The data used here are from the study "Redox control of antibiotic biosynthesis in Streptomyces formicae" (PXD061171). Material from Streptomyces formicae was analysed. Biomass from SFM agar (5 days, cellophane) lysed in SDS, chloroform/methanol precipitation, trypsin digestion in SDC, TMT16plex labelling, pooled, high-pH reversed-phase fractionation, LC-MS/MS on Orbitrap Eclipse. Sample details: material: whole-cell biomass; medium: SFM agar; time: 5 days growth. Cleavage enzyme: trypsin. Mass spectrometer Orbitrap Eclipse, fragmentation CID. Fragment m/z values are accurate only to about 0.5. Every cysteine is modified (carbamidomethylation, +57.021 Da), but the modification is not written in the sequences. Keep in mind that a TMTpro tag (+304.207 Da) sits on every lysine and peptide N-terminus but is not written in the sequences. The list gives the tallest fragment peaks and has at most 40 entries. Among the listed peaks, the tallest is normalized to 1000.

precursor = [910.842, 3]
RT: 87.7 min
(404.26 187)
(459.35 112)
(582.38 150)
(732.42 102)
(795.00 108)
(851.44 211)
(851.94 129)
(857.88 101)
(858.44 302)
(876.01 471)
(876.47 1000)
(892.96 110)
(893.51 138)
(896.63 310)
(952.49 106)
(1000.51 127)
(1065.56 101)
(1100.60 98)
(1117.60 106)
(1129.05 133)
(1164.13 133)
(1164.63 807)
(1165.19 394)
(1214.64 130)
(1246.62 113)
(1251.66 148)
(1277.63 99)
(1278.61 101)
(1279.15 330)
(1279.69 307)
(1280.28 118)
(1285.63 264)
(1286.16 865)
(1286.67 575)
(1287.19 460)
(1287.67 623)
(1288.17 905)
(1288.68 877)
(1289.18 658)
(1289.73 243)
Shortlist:
* VAQEQGAEVILTAFPRPTLTER [probable, 90%]
Mods: only the fixed ones; Molecular formula: C115[13C]7H201N31[15N]2O37; Explained intensity: 20%; Backbone bonds with an ion: 8 of 21; Source protein: Enoyl-[acyl-carrier-protein] reductase [NADH] (KY5_1719c, A0A291Q5H1); Order not shown by the fragments: Q3-E4, Q5-G6, A7-E8, V9-L11, T12-T20
Ions assigned: 404.26: b1; 459.35: b6++; 732.42: b4; 952.49: y8-NH3; 1000.51: y18++; 1100.60: b8-NH3; 1117.60: b8; 1129.05: y20++; 1164.13: y21++ or b19++; 1214.64: b20++; 1279.15: b21++; 1288.68: y11